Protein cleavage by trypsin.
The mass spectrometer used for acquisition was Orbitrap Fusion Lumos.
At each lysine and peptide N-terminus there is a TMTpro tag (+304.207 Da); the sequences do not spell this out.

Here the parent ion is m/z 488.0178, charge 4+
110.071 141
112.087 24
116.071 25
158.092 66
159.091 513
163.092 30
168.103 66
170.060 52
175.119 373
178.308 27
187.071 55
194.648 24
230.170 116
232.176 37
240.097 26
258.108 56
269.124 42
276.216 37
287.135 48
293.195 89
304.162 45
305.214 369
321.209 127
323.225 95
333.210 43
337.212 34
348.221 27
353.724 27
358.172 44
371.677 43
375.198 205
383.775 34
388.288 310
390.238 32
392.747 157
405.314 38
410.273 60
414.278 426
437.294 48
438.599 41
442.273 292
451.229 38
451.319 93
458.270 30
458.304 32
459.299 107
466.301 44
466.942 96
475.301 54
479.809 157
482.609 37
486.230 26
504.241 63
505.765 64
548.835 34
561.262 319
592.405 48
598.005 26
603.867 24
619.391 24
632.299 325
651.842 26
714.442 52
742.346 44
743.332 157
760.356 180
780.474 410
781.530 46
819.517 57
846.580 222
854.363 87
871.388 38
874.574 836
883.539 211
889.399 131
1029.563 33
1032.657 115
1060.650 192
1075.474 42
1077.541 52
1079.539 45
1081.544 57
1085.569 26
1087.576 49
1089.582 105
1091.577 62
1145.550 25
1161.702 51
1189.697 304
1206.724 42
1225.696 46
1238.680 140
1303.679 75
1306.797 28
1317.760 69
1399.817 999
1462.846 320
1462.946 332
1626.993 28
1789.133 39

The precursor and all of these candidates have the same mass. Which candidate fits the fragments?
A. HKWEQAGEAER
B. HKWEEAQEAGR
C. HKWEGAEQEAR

The answer is A.

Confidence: 0.99
Matched peaks: 110.071 [immonium H] | 112.087 [immonium R-NH3] | 158.092 [y1-NH3] | 159.091 [immonium W] | 175.119 [y1] | 187.071 [int GE] | 240.097 [int EQ-H2O] | 258.108 [int EQ] | 287.135 [y2-NH3] | 304.162 [y2] | 305.214 [intact tag] | 358.172 [y3-NH3] | 371.677 [y7-H2O^2] | 375.198 [y3] | 414.278 [a1] | 442.273 [b1] | 482.609 [b7^3] | 486.230 [y4-H2O] | 504.241 [y4] | 561.262 [y5] | 619.391 [int KW] | 632.299 [y6] | 742.346 [y7-H2O] | 743.332 [y7-NH3] | 760.356 [y7] | 846.580 [a2] | 871.388 [y8-H2O] | 874.574 [b2] | 889.399 [y8] | 1032.657 [a3] | 1060.650 [b3] | 1075.474 [y9] | 1161.702 [a4] | 1189.697 [b4] | 1317.760 [b5]